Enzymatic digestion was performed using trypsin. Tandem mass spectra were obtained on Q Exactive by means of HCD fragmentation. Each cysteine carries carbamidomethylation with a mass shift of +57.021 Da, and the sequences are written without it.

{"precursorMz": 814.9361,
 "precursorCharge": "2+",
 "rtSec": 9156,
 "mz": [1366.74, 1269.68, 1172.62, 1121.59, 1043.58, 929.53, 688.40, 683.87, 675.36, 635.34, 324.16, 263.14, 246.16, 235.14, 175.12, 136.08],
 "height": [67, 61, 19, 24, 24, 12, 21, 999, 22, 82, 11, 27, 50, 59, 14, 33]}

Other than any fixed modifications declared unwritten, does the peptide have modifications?
No, none.

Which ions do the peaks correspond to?
- 683.87: y12++
- 635.34: y11++
- 1366.74: y12
- 1269.68: y11
- 235.14: a2
- 246.16: y2
- 136.08: imm. Y
- 263.14: b2
- 1043.58: y9
- 675.36: y12-NH3++
- 688.40: y6
- 1172.62: y10
- 175.12: y1
- 929.53: y8
- 324.16: int PPE

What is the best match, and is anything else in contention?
{"YVPPENIQSILEAR": "99%"}